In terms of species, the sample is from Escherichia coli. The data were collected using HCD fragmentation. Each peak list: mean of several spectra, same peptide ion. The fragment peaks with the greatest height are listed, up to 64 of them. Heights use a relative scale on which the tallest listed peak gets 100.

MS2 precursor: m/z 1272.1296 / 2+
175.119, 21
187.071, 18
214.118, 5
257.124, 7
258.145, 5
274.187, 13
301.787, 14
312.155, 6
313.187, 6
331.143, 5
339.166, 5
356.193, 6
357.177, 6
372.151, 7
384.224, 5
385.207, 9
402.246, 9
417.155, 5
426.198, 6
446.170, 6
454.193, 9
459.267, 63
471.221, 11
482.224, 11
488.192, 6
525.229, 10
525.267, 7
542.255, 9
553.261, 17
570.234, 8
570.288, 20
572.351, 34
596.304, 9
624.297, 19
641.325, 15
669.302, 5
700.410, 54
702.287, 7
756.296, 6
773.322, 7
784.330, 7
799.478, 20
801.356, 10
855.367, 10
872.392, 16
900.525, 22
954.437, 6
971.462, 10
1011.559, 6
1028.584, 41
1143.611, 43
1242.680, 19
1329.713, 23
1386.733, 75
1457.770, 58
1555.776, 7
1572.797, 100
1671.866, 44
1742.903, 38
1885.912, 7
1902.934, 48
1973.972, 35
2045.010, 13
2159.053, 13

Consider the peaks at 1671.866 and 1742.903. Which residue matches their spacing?
The gap equals 71.037 and corresponds to alanine (A), which has a residue mass of 71.037.

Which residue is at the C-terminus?
That is arginine (R).

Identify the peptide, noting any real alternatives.
* GEVVNAAC(+57.02)AVDAGSVDQTVQLGQVR (prob. 99%)

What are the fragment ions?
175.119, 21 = y1
187.071, 18 = b2
214.118, 5 = int. VN
257.124, 7 = int. NAA
258.145, 5 = a3
274.187, 13 = y2
301.787, 14 = n/a
312.155, 6 = n/a
313.187, 6 = int. VVN
331.143, 5 = int. C(+57.02)AV
339.166, 5 = n/a
356.193, 6 = int. VNAA
357.177, 6 = int. AVDA
372.151, 7 = n/a
384.224, 5 = int. VVNA
385.207, 9 = b4
402.246, 9 = y3
417.155, 5 = int. NAAC(+57.02)
426.198, 6 = n/a
446.170, 6 = int. C(+57.02)AVD
454.193, 9 = n/a
459.267, 63 = y4
471.221, 11 = n/a
482.224, 11 = b5-NH3
488.192, 6 = n/a
525.229, 10 = n/a
525.267, 7 = n/a
542.255, 9 = n/a
553.261, 17 = b6-NH3
570.234, 8 = n/a
570.288, 20 = b6
572.351, 34 = y5
596.304, 9 = n/a
624.297, 19 = b7-NH3
641.325, 15 = b7
669.302, 5 = n/a
700.410, 54 = y6
702.287, 7 = n/a
756.296, 6 = n/a
773.322, 7 = n/a
784.330, 7 = b8-NH3
799.478, 20 = y7
801.356, 10 = b8
855.367, 10 = b9-NH3
872.392, 16 = b9
900.525, 22 = y8
954.437, 6 = b10-NH3
971.462, 10 = b10
1011.559, 6 = y9-NH3
1028.584, 41 = y9
1143.611, 43 = y10
1242.680, 19 = y11
1329.713, 23 = y12
1386.733, 75 = y13
1457.770, 58 = y14
1555.776, 7 = y15-NH3
1572.797, 100 = y15
1671.866, 44 = y16
1742.903, 38 = y17
1885.912, 7 = y18-NH3
1902.934, 48 = y18
1973.972, 35 = y19
2045.010, 13 = y20
2159.053, 13 = y21